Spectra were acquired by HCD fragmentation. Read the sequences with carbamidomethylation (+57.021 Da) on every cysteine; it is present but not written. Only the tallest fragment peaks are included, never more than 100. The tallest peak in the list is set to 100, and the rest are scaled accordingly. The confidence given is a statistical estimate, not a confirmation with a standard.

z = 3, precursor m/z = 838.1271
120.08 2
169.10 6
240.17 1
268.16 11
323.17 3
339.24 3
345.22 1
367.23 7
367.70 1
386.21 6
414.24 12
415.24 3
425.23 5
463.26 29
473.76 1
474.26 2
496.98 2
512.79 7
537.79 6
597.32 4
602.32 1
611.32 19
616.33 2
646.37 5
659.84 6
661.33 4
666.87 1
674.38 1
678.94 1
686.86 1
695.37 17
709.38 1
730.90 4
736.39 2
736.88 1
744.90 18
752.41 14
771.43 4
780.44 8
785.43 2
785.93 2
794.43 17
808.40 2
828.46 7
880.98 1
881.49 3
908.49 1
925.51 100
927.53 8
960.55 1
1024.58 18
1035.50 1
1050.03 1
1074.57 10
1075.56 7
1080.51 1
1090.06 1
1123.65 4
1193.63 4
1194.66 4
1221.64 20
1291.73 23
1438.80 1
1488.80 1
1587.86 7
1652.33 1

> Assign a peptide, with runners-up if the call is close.
RVSAPPSGPPQFPAVVPGPSLEVAR
Confidence: very high

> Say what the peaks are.
b2-NH3²⁺ 120.08
internal-AP 169.10
internal-PAV 268.16
internal-PPQ 323.17
y3 345.22
internal-PAVV 367.23
b8-H2O²⁺ 367.70
b4 414.24
b9²⁺ 425.23
y9²⁺ 463.26
b10²⁺ 473.76
y4 474.26
y10²⁺ 512.79
b11²⁺ 537.79
internal-PSLEVA 597.32
b12-H2O²⁺ 602.32
b12²⁺ 611.32
y13²⁺ 646.37
b13²⁺ 659.84
y6 674.38
b14²⁺ 695.37
b15-NH3²⁺ 736.39
b15²⁺ 744.90
b8 752.41
y7 771.43
b16-H2O²⁺ 785.43
b16-NH3²⁺ 785.93
b16²⁺ 794.43
y8 828.46
y17²⁺ 880.98
y9-NH3 908.49
y9 925.51
y10 1024.58
b11 1074.57
y11 1123.65
a12 1193.63
b12 1221.64
y13 1291.73
y14 1438.80
b15 1488.80
b16 1587.86

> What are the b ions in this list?
b4, b8, b9, b10, b11, b12, b13, b14, b15 and b16.

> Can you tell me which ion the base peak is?
mz=925.51; ion=y9; description=the last 9 residues (PGPSLEVAR), charge 1+